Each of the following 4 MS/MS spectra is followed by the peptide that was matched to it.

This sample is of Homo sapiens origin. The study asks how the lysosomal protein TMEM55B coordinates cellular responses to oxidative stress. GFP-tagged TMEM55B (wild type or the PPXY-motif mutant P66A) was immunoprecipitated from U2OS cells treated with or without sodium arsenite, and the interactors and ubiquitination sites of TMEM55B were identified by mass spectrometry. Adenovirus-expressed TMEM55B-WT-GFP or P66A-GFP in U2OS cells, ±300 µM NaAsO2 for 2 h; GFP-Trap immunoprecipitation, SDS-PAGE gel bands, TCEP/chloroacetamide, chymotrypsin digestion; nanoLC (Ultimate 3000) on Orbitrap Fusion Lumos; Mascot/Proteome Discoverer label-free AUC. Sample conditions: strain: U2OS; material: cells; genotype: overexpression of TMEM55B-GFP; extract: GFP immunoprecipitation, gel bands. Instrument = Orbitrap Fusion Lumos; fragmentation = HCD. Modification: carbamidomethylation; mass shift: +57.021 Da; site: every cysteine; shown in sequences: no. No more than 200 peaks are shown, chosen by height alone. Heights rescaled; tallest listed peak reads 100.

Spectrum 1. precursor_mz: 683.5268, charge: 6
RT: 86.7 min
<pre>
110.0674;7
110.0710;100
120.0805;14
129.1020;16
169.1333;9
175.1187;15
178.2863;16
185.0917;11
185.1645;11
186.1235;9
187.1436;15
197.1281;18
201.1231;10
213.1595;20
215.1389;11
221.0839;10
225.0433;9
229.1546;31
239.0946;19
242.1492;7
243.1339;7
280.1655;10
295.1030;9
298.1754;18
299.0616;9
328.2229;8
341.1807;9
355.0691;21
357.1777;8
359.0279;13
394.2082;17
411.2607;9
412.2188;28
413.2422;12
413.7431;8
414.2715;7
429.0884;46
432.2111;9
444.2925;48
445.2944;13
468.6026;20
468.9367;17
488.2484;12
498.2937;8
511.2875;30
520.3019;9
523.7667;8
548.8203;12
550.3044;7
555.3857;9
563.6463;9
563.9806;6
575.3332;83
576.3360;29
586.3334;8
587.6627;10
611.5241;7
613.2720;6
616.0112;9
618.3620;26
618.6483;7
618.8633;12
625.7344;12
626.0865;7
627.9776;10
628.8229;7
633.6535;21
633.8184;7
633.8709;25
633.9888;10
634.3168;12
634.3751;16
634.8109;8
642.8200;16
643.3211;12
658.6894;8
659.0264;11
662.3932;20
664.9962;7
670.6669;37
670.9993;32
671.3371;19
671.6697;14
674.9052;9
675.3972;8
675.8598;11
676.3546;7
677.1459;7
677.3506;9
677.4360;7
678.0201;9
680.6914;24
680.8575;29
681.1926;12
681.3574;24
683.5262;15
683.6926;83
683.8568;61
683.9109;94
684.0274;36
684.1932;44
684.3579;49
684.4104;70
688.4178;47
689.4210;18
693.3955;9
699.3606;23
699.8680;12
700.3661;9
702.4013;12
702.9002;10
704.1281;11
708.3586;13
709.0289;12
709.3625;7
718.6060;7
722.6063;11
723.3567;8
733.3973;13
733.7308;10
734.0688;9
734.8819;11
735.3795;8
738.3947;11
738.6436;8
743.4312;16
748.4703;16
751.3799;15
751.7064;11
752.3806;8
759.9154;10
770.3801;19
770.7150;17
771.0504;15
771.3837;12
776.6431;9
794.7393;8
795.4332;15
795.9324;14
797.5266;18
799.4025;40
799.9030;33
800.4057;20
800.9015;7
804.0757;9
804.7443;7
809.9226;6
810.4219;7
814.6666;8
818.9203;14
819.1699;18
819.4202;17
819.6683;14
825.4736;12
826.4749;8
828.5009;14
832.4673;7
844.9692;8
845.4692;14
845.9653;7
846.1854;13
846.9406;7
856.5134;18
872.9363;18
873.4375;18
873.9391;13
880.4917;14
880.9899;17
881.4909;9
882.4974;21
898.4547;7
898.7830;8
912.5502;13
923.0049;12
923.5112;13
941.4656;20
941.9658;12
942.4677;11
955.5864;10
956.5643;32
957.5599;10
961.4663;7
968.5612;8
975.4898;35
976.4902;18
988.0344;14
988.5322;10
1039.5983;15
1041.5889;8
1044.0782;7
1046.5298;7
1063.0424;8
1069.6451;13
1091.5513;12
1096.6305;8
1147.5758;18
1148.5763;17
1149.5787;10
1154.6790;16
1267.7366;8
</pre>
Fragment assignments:
110.0710 → H immonium
575.3332 → y5
444.2925 → y4
688.4178 → y6
799.4025 → b14++
670.6669 → b17+++
975.4898 → b8
799.9030 → b14++ isotope
670.9993 → b17+++ isotope
576.3360 → y5 isotope
680.8575 → p-NH3^6 isotope
633.8709 → y12++
680.6914 → p-NH3^6
699.3606 → b12++
882.4974 → y8
800.4057 → b14++ 2nd isotope
941.4656 → b16++
213.1595 → int VL
468.6026 → y13+++
671.3371 → b17+++ 2nd isotope
770.3801 → b20+++
976.4902 → b8 isotope
872.9363 → b15++
689.4210 → y6 isotope
1147.5758 → b10
197.1281 → int TL-H2O
873.4375 → b15++ isotope
770.7150 → b20+++ isotope
468.9367 → y13+++ isotope
1148.5763 → b10 isotope
642.8200 → b11++
634.3751 → y12++ isotope
175.1187 → y1
187.1436 → int TL-CO
683.5262 → p^6
771.0504 → b20+++ 2nd isotope
795.4332 → y15++
751.3799 → b19+++
671.6697 → b17+++ 3rd isotope
120.0805 → F immonium
795.9324 → y15++ isotope
845.4692 → y16++ isotope
873.9391 → b15++ 2nd isotope
708.3586 → b18+++
445.2944 → y4 isotope
923.5112 → y18++ isotope
702.4013 → y13++
941.9658 → b16++ isotope
771.3837 → b20+++ 3rd isotope
548.8203 → y10++
825.4736 → y7
699.8680 → b12++ isotope
413.2422 → y7++
643.3211 → b11++ isotope
923.0049 → y18++
488.2484 → b8++
215.1389 → int TL
942.4677 → b16++ 2nd isotope
659.0264 → y19+++ isotope
734.8819 → b13++
185.1645 → int VL-CO
759.9154 → y14++
627.9776 → b16+++
702.9002 → y13++ isotope
1149.5787 → b10 2nd isotope
700.3661 → b12++ 2nd isotope
693.3955 → y13-H2O++
563.6463 → y16+++
523.7667 → b9++
413.7431 → y7++ isotope
1096.6305 → y10
735.3795 → b13++ isotope
898.7830 → b24+++ isotope
658.6894 → y19+++
498.2937 → y9++
844.9692 → y16++
328.2229 → int LTL
826.4749 → y7 isotope
242.1492 → int QI
1046.5298 → b9
800.9015 → b14++ 3rd isotope
1044.0782 → y20++
845.9653 → y16++ 2nd isotope
898.4547 → b24+++
633.8184 → b11-H2O++
243.1339 → int IE
563.9806 → y16+++ isotope
ID: VFRNETLDATHLAEFHQIEGVVADHGLTLGHLMGVLR - 0.99
Modifications: none
Calculated monoisotopic mass: 4095.1113 Da
Order taken from the database: V1-D8, G26-L27, G34-L36

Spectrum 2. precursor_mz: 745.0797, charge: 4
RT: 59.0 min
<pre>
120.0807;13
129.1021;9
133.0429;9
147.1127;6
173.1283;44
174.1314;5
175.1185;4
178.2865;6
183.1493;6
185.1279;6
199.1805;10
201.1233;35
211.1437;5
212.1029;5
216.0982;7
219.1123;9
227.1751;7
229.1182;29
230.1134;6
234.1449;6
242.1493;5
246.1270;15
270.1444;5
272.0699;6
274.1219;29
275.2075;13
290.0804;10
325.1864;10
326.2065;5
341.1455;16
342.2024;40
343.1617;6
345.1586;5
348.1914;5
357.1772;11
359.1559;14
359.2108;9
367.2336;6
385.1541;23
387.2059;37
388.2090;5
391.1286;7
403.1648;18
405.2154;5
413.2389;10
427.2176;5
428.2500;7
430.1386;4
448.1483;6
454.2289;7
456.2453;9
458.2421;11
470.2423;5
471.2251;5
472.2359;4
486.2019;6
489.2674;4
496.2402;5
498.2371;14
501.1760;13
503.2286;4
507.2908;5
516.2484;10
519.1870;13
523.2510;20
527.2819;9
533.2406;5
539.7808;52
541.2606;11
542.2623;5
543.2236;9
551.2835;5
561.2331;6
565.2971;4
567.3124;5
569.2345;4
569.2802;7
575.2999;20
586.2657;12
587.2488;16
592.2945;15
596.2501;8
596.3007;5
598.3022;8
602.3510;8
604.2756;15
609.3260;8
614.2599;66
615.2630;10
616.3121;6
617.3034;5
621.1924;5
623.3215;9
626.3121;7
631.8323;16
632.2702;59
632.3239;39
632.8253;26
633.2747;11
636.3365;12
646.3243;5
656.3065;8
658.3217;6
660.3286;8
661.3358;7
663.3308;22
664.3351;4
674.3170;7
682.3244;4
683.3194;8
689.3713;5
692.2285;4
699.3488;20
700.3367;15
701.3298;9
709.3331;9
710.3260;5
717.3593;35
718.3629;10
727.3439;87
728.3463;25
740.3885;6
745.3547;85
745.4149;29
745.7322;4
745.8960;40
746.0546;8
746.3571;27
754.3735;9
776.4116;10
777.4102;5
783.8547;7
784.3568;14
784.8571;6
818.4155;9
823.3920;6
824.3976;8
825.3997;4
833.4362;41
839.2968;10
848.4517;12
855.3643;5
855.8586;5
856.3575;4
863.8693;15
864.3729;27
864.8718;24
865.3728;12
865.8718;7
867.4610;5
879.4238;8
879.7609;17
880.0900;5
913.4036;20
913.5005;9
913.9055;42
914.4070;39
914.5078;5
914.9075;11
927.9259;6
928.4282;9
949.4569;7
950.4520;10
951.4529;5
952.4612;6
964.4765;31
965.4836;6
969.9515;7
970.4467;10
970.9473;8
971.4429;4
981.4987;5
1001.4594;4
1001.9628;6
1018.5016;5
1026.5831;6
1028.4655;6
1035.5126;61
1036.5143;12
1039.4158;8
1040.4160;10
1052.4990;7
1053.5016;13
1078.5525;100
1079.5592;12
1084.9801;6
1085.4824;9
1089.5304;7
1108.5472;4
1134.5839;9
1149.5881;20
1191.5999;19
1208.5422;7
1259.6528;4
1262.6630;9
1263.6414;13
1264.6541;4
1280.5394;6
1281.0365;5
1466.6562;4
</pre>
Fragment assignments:
173.1283 → a2
913.9055 → y15++ isotope
914.4070 → y15++ 2nd isotope
201.1233 → b2
864.3729 → y14++ isotope
864.8718 → y14++ 2nd isotope
913.4036 → y15++
863.8693 → y14++
275.2075 → y2
120.0807 → F immonium
865.3728 → y14++ 3rd isotope
914.9075 → y15++ 3rd isotope
458.2421 → b5-H2O
1040.4160 → b10 isotope
970.4467 → y16++ isotope
516.2484 → y9-NH3++
129.1021 → y1-H2O
133.0429 → C(cam) immonium
818.4155 → y7
970.9473 → y16++ 2nd isotope
1039.4158 → b10
969.9515 → y16++
783.8547 → y13++
949.4569 → y8
147.1127 → y1
348.1914 → b3
855.3643 → y14-NH3++
174.1314 → a2 isotope
855.8586 → y14-NH3++ isotope
971.4429 → y16++ 3rd isotope
856.3575 → y14-NH3++ 2nd isotope
ID: TVFAGSSCNDIVCTEQCVMSGHFDKK - 0.90
Modifications: only the fixed ones
Calculated monoisotopic mass: 2976.2874 Da
Order taken from the database: T1-V2, A4-D10, T14-V18, S20-D24

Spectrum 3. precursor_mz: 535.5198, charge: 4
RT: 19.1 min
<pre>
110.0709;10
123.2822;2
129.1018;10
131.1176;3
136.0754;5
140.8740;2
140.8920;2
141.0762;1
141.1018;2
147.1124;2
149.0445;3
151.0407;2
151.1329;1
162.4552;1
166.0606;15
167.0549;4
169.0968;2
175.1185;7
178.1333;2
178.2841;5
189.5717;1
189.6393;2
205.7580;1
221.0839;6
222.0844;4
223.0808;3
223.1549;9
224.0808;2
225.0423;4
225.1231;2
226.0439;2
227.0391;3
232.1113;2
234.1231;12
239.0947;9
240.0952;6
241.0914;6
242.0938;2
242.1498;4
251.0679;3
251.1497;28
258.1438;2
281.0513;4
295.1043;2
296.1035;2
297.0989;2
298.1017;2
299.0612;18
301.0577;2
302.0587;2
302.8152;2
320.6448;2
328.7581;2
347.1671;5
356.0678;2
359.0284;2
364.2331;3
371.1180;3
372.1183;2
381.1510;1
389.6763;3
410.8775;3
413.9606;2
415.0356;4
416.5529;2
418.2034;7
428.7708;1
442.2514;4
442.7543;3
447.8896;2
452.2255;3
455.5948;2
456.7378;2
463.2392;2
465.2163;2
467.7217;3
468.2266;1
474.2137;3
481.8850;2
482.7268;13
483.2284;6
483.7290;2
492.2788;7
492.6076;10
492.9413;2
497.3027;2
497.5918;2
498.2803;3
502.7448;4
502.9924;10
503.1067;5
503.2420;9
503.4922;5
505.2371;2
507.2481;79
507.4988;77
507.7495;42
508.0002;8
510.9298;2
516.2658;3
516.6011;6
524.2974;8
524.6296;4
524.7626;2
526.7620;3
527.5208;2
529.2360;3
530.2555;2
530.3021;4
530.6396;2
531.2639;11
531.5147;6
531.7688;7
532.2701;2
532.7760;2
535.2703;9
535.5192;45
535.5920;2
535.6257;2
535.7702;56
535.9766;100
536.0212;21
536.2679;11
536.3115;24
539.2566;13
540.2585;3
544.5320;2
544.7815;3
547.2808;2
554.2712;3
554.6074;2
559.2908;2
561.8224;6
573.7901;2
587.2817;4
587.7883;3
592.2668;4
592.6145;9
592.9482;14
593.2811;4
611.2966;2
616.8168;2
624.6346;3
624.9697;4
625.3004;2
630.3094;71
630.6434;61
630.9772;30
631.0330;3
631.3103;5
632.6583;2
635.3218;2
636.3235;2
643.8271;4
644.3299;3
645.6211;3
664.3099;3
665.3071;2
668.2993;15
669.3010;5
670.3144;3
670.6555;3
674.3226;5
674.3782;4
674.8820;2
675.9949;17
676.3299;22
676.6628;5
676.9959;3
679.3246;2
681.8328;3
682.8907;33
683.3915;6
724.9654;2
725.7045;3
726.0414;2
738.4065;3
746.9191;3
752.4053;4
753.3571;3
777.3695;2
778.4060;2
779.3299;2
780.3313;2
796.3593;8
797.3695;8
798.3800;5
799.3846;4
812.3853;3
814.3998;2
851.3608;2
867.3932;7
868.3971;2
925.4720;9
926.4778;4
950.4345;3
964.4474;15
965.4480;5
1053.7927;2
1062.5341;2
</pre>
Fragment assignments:
507.2481 → y17++++
507.4988 → y17++++ isotope
630.3094 → y16+++
630.6434 → y16+++ isotope
535.7702 → p++++ isotope
535.5192 → p++++
507.7495 → y17++++ 2nd isotope
630.9772 → y16+++ 2nd isotope
251.1497 → b2
676.3299 → y17+++ isotope
536.0212 → p++++ 2nd isotope
675.9949 → y17+++
668.2993 → y5
964.4474 → y8
592.9482 → y15+++ isotope
482.7268 → y8++
539.2566 → y4
536.2679 → p++++ 3rd isotope
531.2639 → p-NH3++++
110.0709 → H immonium
592.6145 → y15+++
223.1549 → a2
797.3695 → y6 isotope
796.3593 → y6
508.0002 → y17++++ 3rd isotope
175.1185 → y1
867.3932 → y7
531.7688 → p-NH3++++ 2nd isotope
531.5147 → p-NH3++++ isotope
483.2284 → y8++ isotope
965.4480 → y8 isotope
798.3800 → y6 2nd isotope
676.6628 → y17+++ 2nd isotope
669.3010 → y5 isotope
136.0754 → Y immonium
631.3103 → y16+++ 3rd isotope
799.3846 → y6 3rd isotope
674.3782 → b6-H2O
593.2811 → y15+++ 2nd isotope
474.2137 → y8-NH3++
452.2255 → y3
554.2712 → y14+++
389.6763 → y6-H2O++
540.2585 → y4 isotope
676.9959 → y17+++ 3rd isotope
364.2331 → b3
554.6074 → y14+++ isotope
611.2966 → y10++
483.7290 → y8++ 2nd isotope
868.3971 → y7 isotope
779.3299 → y6-NH3
ID: IHIDRGPEEKPAQESNYR - 0.99
Modifications: none
Calculated monoisotopic mass: 2138.0505 Da
Order taken from the database: R5-E8, E9-K10, N16-Y17

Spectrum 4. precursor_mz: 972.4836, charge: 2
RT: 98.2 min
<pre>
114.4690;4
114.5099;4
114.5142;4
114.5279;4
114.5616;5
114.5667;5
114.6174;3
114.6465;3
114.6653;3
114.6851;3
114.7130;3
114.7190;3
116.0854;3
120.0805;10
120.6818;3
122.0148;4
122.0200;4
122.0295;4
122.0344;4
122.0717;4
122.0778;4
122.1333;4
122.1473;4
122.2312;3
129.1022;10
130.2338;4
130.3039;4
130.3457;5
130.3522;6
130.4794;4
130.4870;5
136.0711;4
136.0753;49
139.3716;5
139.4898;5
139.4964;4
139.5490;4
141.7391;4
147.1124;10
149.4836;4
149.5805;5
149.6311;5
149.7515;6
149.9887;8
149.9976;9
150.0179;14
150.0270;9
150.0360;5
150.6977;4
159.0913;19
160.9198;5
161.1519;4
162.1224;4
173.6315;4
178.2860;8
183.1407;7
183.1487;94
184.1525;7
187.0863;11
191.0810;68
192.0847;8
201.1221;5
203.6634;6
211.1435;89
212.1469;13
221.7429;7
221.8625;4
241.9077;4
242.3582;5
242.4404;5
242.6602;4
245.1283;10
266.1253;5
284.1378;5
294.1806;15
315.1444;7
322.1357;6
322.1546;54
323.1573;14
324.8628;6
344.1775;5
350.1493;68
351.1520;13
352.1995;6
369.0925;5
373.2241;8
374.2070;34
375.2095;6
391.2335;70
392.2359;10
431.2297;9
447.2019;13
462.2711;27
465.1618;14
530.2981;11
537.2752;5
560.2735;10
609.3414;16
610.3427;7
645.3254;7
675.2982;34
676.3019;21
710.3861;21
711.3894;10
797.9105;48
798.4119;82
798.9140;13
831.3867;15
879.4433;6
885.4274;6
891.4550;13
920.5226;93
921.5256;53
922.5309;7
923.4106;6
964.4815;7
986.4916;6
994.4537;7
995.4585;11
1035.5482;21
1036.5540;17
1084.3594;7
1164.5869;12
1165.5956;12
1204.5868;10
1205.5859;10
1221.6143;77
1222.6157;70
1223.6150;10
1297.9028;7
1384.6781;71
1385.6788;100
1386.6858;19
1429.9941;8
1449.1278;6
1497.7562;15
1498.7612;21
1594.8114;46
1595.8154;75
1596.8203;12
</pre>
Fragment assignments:
1385.6788 → y12 isotope
183.1487 → int PL-CO
920.5226 → y8
211.1435 → int PL
798.4119 → y14++ isotope
1221.6143 → y11
1595.8154 → y14 isotope
1384.6781 → y12
391.2335 → y3
1222.6157 → y11 isotope
350.1493 → b2
322.1546 → a2
921.5256 → y8 isotope
136.0753 → Y immonium
797.9105 → y14++
1594.8114 → y14
374.2070 → y3-NH3
675.2982 → int PLYGED
462.2711 → y4
1035.5482 → y9
676.3019 → int PLYGED isotope
710.3861 → y6
1498.7612 → y13 isotope
1386.6858 → y12 2nd isotope
159.0913 → W immonium
1036.5540 → y9 isotope
609.3414 → y5
1497.7562 → y13
294.1806 → y2
465.1618 → int YGED
323.1573 → a2 isotope
212.1469 → int PL isotope
447.2019 → b3
798.9140 → y14++ 2nd isotope
351.1520 → b2 isotope
1596.8203 → y14 2nd isotope
1164.5869 → y10
1165.5956 → y10 isotope
530.2981 → int PITFA
129.1022 → y1-H2O
1204.5868 → y11-NH3
120.0805 → F immonium
1205.5859 → y11-NH3 isotope
1223.6150 → y11 2nd isotope
245.1283 → int PF
147.1124 → y1
560.2735 → int PLYGE
392.2359 → y3 isotope
711.3894 → y6 isotope
431.2297 → int PLYG
373.2241 → y3-H2O
184.1525 → int PL-CO isotope
610.3427 → y5 isotope
922.5309 → y8 2nd isotope
375.2095 → y3-NH3 isotope
284.1378 → int WP
ID: YWPLYGEDPITFAPFK - 0.99
Modifications: none
Calculated monoisotopic mass: 1942.9505 Da
Order taken from the database: Y1-W2, P9-I10